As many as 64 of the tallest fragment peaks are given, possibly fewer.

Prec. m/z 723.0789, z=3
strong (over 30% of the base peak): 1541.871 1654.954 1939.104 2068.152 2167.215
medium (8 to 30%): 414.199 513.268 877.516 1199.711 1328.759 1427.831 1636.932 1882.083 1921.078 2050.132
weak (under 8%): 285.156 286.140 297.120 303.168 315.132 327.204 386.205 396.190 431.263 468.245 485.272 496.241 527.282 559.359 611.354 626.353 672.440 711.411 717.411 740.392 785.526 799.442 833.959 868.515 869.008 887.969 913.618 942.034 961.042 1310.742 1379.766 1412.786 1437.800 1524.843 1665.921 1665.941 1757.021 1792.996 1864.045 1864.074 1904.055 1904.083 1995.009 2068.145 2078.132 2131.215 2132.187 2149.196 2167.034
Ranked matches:
#1 VEGQVINVEGNDKILKGNLK, confident
Calculated monoisotopic mass: 2166.2008 Da; Explained intensity: 83%; Backbone bonds with an ion: 14 of 19
Interpreted peaks:
internal GQV 285.16
b3 286.14
internal EGQ-H2O 297.12
internal EGQ 315.13
internal VIN 327.20
a4 386.21
b4-H2O 396.19
b4 414.20
y4 431.26
a5 485.27
b5-NH3 496.24
b5 513.27
y5 559.36
b6 626.35
y6 672.44
b7 740.39
y7 785.53
y16-H2O 2+ 868.52
y16-NH3 2+ 869.01
y16 2+ 877.52
y8 913.62
y18-H2O 2+ 961.04
y11 1199.71
y12-H2O 1310.74
y12 1328.76
y13 1427.83
y14-NH3 1524.84
y14 1541.87
y15-H2O 1636.93
y15 1654.95
y17-H2O 1864.07
y17 1882.08
y18-H2O 1921.08
y18 1939.10
y19-H2O 2050.13
y19 2068.15
precursor 2167.22

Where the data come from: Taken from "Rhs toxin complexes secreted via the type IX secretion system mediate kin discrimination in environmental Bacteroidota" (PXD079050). The analysed material came from Chryseobacterium nematophagum. The proteins had been digested by trypsin. Instrument used: timsTOF HT.